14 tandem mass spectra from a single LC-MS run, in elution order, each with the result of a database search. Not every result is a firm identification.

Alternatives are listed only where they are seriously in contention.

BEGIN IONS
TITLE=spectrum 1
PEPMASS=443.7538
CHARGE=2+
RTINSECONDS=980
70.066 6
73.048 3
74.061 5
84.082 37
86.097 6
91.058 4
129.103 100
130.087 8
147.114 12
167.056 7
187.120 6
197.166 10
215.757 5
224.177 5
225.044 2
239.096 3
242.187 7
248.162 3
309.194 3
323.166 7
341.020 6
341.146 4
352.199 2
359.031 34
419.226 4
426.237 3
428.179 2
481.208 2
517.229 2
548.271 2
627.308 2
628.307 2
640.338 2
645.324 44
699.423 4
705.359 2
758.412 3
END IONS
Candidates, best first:
1. KIPENSAK: 0.95
Molecular formula: C38H67N11O13 | Calculated mass: 885.4920 Da | Precursor mass error: +1.2 ppm | Bonds covered: 5 of 7
Assigned peaks: 129.103: y1-H2O; 645.324: y6; 84.082: immonium K-NH3; 147.114: y1; 130.087: y1-NH3; 323.166: y6²⁺; 242.187: b2; 86.097: immonium L/I; 70.066: immonium P; 224.177: b2-H2O; 419.226: y4; 341.146: int. PEN; 758.412: y7; 428.179: int. PENS; 548.271: y5; 627.308: y6-H2O

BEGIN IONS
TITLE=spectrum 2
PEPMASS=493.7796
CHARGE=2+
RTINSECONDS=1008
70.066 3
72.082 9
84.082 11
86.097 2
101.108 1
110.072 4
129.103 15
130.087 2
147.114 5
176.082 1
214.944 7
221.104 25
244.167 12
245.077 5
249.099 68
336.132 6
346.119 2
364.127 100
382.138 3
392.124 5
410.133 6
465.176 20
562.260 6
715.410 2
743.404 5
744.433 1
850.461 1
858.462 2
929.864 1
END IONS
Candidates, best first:
1. KDKEEIPK: 0.55
Assigned peaks: 129.103: y1-H2O; 244.167: y2; 84.082: immonium K-NH3; 147.114: y1; 743.404: b6; 70.066: immonium P; 858.462: y7; 86.097: immonium L/I; 130.087: y1-NH3; 101.108: a1

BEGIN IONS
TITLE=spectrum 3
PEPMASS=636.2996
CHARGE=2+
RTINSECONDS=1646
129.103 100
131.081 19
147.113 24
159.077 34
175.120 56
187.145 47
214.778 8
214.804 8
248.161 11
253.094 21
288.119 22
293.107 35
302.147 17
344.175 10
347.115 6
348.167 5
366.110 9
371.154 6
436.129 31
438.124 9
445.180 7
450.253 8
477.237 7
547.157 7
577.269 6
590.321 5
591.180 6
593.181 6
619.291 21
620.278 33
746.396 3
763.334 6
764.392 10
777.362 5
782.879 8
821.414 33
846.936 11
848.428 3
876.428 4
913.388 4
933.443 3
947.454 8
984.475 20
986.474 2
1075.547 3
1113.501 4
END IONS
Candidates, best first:
1. SAEYGSSLQSSR: 0.80
Assigned peaks: 175.120: y1; 159.077: b2; 821.414: y8; 288.119: b3; 984.475: y9; 131.081: a2; 764.392: y7; 477.237: y4; 590.321: y5; 1113.501: y10

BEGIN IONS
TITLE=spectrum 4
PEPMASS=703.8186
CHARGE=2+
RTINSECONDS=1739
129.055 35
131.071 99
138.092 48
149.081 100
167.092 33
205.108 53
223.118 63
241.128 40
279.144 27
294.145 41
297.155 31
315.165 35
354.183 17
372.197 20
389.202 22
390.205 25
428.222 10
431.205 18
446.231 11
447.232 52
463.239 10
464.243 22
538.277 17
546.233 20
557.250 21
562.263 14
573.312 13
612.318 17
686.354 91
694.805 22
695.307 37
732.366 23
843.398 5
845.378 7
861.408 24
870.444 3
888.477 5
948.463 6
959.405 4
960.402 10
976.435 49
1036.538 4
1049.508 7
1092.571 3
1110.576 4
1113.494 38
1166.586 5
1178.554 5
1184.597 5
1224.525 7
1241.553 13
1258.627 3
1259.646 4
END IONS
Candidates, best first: unidentified

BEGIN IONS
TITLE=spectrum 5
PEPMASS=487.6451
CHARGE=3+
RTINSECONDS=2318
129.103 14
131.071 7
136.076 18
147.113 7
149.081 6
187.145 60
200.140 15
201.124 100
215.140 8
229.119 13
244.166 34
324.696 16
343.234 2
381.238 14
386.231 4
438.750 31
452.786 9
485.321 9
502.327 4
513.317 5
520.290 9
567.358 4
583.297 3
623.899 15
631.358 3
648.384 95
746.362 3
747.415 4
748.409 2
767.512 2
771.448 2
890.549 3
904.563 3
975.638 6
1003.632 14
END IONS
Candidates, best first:
1. TITIKPKYLQKK: 0.60
Assigned peaks: 187.145: a2; 136.076: immonium Y; 623.899: y10²⁺; 129.103: y1-H2O; 452.786: y7²⁺; 215.140: b2; 147.113: y1; 904.563: y7; 343.234: int. TIK

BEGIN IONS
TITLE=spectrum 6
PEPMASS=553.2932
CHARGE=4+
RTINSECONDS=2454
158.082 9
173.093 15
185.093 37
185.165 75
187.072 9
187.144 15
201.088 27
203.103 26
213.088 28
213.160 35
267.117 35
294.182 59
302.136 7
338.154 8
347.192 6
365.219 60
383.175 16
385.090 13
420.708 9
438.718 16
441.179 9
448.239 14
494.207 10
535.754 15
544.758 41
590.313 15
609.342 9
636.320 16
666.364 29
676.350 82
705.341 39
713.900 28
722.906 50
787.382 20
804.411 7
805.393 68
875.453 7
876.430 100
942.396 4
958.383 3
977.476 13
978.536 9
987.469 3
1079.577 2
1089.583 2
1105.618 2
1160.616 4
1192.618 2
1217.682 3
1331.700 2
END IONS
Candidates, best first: not identified

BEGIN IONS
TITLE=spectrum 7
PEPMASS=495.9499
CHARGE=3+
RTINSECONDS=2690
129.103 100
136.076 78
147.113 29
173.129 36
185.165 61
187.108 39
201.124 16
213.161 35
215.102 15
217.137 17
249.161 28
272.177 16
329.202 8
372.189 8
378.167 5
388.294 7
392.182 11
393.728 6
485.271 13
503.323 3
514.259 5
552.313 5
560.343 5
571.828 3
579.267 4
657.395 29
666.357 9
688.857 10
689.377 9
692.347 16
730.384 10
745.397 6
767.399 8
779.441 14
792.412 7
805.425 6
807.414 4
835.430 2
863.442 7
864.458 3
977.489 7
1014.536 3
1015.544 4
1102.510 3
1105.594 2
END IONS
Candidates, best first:
1. LMVKEEVPNSIVK: 0.90
Molecular formula: C66H116N16O20S | Calculated mass: 1484.8273 Da | Precursor mass error: +0.4 ppm | Bonds covered: 5 of 12
Assigned peaks: 129.103: y1-H2O; 147.113: y1; 657.395: y6; 217.137: a2; 730.384: b6; 329.202: y6²⁺; 560.343: y5; 571.828: y10²⁺

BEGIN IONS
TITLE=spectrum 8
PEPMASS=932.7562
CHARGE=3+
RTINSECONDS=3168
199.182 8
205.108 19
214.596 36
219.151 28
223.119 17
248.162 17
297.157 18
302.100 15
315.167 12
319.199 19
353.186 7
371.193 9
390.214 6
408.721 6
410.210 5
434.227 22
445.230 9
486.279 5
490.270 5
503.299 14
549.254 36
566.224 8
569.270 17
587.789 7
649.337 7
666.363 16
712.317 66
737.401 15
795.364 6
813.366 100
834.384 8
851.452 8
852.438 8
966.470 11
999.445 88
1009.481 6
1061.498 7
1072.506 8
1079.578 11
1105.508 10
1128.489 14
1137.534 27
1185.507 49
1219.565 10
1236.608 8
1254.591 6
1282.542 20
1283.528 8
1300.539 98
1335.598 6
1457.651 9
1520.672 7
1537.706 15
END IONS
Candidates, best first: no confident match

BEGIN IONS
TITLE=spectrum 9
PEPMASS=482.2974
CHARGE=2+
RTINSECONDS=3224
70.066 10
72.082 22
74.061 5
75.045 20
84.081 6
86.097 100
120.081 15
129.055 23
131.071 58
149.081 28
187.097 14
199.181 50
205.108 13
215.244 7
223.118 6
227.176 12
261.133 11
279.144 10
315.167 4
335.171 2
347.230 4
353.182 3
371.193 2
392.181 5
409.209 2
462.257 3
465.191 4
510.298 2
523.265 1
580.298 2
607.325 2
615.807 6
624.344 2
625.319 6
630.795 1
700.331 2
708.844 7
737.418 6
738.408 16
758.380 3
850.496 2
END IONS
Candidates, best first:
1. IIINYISK: 0.80
Assigned peaks: 86.097: immonium L/I; 199.181: a2; 227.176: b2; 737.418: y6; 84.081: immonium K-NH3; 347.230: y3; 624.344: y5; 850.496: y7; 510.298: y4

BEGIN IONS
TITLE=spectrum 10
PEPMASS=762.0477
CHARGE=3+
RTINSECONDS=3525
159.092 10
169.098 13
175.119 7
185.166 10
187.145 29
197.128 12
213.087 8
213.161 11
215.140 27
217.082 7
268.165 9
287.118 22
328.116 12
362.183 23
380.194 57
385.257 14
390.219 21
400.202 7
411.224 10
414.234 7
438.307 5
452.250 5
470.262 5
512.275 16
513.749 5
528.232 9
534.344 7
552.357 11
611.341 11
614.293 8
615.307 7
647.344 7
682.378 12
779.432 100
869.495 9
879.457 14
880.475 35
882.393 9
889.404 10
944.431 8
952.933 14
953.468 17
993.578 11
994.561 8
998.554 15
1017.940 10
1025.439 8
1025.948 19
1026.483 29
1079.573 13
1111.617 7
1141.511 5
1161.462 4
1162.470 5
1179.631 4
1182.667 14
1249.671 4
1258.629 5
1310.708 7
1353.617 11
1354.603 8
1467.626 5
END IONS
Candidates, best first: no peptide assigned

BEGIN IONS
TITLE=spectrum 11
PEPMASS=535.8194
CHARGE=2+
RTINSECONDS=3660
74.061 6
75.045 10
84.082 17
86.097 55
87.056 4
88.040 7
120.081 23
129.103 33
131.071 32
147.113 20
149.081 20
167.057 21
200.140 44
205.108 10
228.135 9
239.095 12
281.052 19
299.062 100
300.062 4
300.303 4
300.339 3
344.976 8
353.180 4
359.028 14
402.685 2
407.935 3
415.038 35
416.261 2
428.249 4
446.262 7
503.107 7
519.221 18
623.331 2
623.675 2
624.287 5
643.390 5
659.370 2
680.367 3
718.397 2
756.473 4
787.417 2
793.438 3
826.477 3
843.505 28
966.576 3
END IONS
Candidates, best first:
1. NISLNILQR: 0.55
Assigned peaks: 86.097: immonium L/I; 200.140: a2; 843.505: y7; 228.135: b2; 643.390: y5; 87.056: a1; 428.249: b4; 756.473: y6; 826.477: y7-NH3; 416.261: y3

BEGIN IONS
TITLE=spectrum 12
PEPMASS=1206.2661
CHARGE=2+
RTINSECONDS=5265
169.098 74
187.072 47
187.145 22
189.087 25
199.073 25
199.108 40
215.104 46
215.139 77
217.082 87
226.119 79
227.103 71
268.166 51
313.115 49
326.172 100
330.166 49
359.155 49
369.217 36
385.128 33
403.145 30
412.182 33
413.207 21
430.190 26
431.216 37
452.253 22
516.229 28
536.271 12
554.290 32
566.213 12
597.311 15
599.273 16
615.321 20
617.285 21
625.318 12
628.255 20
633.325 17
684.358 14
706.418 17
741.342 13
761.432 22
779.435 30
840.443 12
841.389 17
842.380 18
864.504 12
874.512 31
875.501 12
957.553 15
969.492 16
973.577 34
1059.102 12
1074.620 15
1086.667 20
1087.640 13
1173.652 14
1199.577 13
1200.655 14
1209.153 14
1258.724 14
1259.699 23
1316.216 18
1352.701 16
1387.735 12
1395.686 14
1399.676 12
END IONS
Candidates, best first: no confident match

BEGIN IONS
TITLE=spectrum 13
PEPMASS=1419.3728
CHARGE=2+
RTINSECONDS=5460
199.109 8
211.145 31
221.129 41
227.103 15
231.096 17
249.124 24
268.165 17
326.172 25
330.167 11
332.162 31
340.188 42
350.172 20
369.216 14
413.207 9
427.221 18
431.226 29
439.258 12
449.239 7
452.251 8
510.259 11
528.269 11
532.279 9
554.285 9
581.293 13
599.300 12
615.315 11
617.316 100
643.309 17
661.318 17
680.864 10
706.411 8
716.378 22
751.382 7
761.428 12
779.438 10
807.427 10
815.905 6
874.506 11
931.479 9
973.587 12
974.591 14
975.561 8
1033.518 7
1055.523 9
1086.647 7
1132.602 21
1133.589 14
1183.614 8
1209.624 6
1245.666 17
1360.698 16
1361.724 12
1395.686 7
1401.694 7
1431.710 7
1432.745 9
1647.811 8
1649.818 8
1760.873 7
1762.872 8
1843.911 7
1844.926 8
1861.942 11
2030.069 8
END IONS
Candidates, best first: unknown

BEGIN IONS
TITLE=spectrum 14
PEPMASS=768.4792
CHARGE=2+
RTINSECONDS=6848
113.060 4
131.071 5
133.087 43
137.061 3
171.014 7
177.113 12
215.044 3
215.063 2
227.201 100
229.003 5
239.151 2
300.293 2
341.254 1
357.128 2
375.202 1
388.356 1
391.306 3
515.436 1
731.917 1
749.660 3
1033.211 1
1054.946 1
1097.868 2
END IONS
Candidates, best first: not identified

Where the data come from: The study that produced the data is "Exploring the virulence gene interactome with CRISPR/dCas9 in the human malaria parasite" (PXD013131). Sample organism: Plasmodium falciparum 3D7. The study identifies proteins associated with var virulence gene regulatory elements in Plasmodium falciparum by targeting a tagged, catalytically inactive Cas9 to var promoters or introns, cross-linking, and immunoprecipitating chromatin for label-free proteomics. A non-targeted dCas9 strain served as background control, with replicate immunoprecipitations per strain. The sample: strain: 3D7. Enzyme: trypsin. The spectra come from Q Exactive HF-X, and fragmentation was by HCD.